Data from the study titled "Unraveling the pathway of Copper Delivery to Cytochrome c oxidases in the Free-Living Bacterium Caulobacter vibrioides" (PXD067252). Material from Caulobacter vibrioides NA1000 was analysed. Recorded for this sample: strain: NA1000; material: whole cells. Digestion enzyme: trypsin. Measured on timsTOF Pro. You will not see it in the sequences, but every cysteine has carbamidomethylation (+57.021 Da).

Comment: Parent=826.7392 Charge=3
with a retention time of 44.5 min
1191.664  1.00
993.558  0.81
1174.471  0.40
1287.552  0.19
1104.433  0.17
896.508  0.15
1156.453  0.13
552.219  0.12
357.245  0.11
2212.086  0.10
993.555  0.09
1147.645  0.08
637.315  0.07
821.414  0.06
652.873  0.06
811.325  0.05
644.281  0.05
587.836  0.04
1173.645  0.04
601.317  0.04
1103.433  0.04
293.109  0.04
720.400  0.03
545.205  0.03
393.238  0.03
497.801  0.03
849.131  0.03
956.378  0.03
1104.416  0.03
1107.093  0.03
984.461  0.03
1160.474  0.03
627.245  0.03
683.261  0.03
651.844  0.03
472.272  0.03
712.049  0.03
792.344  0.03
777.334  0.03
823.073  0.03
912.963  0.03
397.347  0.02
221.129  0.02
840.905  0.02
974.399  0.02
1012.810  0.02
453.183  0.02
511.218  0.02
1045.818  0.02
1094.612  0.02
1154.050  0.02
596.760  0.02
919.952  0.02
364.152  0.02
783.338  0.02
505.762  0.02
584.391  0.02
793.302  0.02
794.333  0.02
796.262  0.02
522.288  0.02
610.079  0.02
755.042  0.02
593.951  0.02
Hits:
1. FTFDDGQYEALPTPPVVEDPLK (confidence 99%)
Modified residues: none
Share of listed intensity explained: 70%
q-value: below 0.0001
Protein match: Acetyl-coenzyme A carboxylase carboxyl transferase subunit beta (accD, B8H660)
Position in protein: 84-105
Taxon: Caulobacter vibrioides
Assigned peaks: a2 221.13, y3 357.25, internal TFD 364.15, y4 472.27, b4 511.22, internal PPVVE 522.29, y5 601.32, internal PPVVED 637.32, y12++ 652.87, b6 683.26, b7-H2O 793.30, b7 811.33, y8 896.51, b8-H2O 956.38, b8 974.40, y9 993.56, y10 1094.61, b9 1103.43, b10-H2O 1156.45, y11-H2O 1173.65, b10 1174.47, y11 1191.66, b11 1287.55, y20-H2O 2212.09